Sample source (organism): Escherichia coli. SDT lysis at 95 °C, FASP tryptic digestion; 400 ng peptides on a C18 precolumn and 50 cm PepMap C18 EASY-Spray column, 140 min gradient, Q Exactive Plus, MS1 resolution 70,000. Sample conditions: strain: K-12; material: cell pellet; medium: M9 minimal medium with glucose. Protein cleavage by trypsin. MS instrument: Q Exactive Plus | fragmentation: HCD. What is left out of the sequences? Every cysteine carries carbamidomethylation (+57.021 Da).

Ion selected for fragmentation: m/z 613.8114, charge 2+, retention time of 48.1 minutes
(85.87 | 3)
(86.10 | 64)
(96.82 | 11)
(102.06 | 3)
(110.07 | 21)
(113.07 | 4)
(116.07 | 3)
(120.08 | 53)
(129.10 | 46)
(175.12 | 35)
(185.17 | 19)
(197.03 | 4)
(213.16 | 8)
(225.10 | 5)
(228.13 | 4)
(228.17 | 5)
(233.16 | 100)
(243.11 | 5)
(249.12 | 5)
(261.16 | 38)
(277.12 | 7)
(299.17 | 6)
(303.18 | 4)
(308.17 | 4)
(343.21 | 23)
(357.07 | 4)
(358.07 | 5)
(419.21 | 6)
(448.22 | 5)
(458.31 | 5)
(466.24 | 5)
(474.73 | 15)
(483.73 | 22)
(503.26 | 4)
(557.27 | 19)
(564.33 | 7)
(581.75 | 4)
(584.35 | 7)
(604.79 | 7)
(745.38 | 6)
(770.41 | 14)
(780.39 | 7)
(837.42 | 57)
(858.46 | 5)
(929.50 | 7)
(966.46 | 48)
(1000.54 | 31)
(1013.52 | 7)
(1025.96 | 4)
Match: LFEGSENFKR - confident
Modified residues: none; Molecular formula: C55H83N15O17; Calculated mass: 1225.6091 Da; Precursor error: -0.7 ppm; Bonds covered: 6 of 9; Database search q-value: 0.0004; Protein: ADP-L-glycero-D-manno-heptose-6-epimerase (hldD, P67911); Position in protein: 200-209; Protein's organism: Escherichia coli; Measured neutral mass: 1225.608 Da; Order not shown by the fragments: S5-E6, N7-K9
Marked peaks: 175.12: y1; 564.33: y4; 780.39: y6; 837.42: y7; 419.21: y7²⁺; 966.46: y8; 483.73: y8²⁺; 557.27: y9²⁺; 261.16: b2; 474.73: y8-H2O²⁺; 233.16: a2; 249.12: int. FE-CO; 277.12: int. FE; 86.10: immonium L/I; 102.06: immonium E; 120.08: immonium F
Another precursor seems to contribute: VKAALELAEQR/2 at m/z 614.36, with 228.17: b2; 303.18: y2; 503.26: y4; 745.38: y6; 858.46: y7; 929.50: y8; 1000.54: y9